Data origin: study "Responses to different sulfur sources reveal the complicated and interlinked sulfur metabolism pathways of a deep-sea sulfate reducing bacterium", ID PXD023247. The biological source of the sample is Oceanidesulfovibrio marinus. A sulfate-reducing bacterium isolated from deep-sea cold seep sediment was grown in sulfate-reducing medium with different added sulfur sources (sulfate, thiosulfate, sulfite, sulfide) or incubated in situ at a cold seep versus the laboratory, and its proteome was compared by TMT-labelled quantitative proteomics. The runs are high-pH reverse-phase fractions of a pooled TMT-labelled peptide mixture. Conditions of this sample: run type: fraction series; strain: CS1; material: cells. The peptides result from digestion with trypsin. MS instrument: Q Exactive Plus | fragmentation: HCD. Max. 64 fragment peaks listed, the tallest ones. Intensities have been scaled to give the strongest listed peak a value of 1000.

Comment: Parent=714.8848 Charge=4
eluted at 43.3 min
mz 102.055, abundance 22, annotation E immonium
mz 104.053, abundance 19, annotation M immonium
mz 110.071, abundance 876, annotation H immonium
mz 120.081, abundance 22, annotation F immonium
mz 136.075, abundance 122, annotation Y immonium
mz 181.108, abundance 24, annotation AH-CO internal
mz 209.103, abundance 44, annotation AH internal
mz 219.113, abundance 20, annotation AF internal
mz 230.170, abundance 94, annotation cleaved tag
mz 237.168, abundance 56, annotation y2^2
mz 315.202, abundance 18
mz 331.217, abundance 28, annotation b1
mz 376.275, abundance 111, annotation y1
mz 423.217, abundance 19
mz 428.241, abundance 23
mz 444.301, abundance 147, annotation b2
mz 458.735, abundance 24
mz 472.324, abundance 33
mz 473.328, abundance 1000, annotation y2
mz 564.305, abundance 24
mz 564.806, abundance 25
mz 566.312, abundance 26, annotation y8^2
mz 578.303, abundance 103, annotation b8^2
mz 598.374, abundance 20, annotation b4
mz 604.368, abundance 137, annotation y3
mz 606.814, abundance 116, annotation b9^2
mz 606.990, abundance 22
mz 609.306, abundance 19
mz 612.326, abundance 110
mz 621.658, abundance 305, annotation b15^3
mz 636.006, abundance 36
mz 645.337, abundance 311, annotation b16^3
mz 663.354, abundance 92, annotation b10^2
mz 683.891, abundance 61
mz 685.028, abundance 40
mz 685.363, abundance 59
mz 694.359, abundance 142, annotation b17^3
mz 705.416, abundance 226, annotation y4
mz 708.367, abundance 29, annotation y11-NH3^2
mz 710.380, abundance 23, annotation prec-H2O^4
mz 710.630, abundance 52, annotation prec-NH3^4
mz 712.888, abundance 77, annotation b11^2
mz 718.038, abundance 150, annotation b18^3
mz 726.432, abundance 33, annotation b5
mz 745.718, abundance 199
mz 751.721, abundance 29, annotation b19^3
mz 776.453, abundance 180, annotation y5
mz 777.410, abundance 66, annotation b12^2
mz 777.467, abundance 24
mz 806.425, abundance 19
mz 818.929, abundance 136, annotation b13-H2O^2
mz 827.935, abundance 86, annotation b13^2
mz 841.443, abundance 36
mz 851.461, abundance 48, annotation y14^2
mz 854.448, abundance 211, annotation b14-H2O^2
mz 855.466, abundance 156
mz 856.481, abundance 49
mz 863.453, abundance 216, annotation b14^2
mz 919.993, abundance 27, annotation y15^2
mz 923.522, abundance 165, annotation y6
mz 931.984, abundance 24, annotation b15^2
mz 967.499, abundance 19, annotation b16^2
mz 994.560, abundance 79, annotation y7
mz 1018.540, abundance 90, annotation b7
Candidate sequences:
  (+229.16)-TIPGQEYHGLVETAHAFATMPK(+229.16) (very strong)
Mods: a TMT 6/10/11-plex tag on the N-terminus and a TMT 6/10/11-plex tag on K22; Chemical formula: C124[13C]8H204N30[15N]2O36S; Calculated mass: 2855.5046 Da; Matched intensity: 85%; Bonds covered: 19 of 21; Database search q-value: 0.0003; Measured neutral mass: 2855.510 Da; Termini: one end was not made by the enzyme